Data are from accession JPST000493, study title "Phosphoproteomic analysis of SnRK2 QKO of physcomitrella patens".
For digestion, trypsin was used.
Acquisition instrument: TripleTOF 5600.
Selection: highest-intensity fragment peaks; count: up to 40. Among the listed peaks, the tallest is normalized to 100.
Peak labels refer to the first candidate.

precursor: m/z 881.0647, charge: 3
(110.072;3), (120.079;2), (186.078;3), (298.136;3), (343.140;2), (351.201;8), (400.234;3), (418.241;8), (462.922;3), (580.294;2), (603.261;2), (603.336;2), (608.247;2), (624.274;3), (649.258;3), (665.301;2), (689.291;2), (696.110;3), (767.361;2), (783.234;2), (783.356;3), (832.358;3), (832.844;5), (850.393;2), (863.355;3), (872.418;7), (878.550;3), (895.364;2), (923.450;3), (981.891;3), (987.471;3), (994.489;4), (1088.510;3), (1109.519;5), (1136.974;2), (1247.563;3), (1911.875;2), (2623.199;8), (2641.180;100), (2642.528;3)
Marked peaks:
- 110.072: Imm-H
- 120.079: Imm-F
- 298.136: b3-18
- 351.201: y3
- 923.450: y9
- 981.891: b19^2
- 994.489: y10
- 1109.519: y11
- 1136.974: b23-18^2
- 1247.563: y25-18^2
- 2641.180: prec
Possible identities:
#1 ESVDDGKHEANAAAHDAEDVASAFGK - tentative
Neutral mass: 2640.172 Da